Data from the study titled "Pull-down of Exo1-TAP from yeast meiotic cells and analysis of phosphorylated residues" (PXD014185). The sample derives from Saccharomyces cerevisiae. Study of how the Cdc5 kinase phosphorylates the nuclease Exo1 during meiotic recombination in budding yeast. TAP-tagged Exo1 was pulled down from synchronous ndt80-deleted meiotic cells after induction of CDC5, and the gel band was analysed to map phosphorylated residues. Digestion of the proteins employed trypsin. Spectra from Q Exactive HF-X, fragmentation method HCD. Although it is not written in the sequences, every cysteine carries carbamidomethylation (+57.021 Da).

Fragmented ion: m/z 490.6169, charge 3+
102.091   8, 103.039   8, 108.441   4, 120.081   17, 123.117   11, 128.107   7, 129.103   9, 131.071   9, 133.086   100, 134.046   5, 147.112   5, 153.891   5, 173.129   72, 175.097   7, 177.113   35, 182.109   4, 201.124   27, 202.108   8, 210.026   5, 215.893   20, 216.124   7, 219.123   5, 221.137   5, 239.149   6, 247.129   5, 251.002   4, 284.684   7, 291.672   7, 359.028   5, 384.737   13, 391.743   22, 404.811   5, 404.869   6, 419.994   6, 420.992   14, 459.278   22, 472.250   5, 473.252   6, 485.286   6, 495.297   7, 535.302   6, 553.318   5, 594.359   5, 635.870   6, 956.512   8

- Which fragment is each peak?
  {"y1": 147.112, "y4": 495.297, "y5": 594.359, "y8": 956.512, "y9^2+": 535.302, "b2": 201.124, "y1-18": 129.103, "a2": 173.129, "immonium F": 120.081}

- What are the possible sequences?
  SISLLSQFVYKGK
Confidence: 99%

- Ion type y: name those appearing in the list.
  y1, y4, y5, y8 and y9.